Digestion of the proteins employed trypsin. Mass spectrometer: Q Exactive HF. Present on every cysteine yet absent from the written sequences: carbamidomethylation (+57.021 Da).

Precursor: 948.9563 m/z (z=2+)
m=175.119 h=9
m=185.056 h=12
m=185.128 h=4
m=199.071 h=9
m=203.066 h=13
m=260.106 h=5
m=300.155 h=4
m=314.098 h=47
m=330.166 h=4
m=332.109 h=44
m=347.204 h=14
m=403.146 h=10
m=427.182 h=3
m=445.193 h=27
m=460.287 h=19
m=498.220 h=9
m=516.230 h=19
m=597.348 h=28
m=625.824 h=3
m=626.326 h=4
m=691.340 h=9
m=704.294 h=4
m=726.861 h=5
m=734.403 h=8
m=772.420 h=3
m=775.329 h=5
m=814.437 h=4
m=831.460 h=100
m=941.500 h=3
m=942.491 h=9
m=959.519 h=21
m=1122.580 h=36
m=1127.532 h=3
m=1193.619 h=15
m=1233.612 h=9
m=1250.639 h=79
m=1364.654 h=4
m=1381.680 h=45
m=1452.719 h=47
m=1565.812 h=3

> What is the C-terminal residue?
Arginine, written R.

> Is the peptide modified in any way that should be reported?
No reportable modification.

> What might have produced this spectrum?
DSEIAMGAYQPHHLATR
Certainty: 0.99

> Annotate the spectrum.
y1 175.119; b2-H2O 185.056; internal-IA 185.128; b2 203.066; internal-AMG 260.106; b3-H2O 314.098; internal-SEI 330.166; b3 332.109; y3 347.204; b4-H2O 427.182; b4 445.193; y4 460.287; b5-H2O 498.220; b5 516.230; y5 597.348; y11^2 625.824; y11^2 isotope 626.326; y12^2 691.340; b7 704.294; y13^2 726.861; y6 734.403; b8 775.329; y7-NH3 814.437; y7 831.460; y8-H2O 941.500; y8-NH3 942.491; y8 959.519; y9 1122.580; y10 1193.619; y11-NH3 1233.612; y11 1250.639; y12-NH3 1364.654; y12 1381.680; y13 1452.719; y14 1565.812

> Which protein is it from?
Phospholipase D (KK1_003054, A0A151SPP5), residues 602 to 618.

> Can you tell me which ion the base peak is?
The m/z 831.460 peak is y7, meaning the last 7 residues (PHHLATR), charge 1+.